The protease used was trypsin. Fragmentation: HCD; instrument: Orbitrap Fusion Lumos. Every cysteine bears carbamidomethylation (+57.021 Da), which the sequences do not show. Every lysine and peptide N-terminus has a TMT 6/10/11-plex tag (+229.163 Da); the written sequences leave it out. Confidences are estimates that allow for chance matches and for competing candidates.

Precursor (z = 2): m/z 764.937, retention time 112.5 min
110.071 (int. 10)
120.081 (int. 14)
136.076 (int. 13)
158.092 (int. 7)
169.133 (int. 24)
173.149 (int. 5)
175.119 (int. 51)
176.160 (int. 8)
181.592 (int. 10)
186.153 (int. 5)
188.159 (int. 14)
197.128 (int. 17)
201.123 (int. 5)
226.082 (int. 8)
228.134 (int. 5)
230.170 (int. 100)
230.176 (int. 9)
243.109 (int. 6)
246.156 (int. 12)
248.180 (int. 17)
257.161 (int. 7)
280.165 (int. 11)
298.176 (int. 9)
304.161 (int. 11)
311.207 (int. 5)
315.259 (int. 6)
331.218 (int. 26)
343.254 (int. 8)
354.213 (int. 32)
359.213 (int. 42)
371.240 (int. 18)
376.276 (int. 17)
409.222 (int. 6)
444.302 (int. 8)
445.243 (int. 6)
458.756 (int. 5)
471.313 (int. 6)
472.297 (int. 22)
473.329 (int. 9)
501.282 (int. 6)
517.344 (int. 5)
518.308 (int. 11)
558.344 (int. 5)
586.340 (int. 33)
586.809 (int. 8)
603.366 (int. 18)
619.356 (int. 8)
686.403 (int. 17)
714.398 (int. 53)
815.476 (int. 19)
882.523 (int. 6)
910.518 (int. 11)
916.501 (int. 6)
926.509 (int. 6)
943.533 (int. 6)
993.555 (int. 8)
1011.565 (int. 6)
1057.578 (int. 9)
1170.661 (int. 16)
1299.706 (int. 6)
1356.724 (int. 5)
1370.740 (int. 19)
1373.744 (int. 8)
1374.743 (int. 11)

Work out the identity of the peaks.
imm F	120.081
y1-NH3	158.092
int PV-CO	169.133
y1	175.119
int PV	197.128
int VT	201.123
int LN	228.134
whole tag	230.170
int NQ	243.109
y2-NH3	257.161
int PVT-H2O	280.165
int PVT	298.176
a1	331.218
y3-NH3	354.213
b1	359.213
y3	371.240
a2	444.302
int PVTF	445.243
b2	472.297
y4-NH3	501.282
y4	518.308
a3	558.344
b3	586.340
y5	619.356
a4	686.403
b4	714.398
y7	815.476
a6	882.523
b6	910.518
y8-NH3	926.509
y8	943.533
b7-H2O	993.555
b7	1011.565
y9	1057.578
y10	1170.661

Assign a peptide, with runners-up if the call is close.
ELNQPVTFPVR
Estimated confidence: 99%

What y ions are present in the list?
y1, y3, y4, y5, y7, y8, y9 and y10.

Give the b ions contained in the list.
b1, b2, b3, b4, b6 and b7.

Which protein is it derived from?
Family with sequence similarity 151 member B (FAM151B, A0A8D1ELH0), residues 212 to 222 (other genes whose proteins hold it: 2).

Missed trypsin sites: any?
It has none.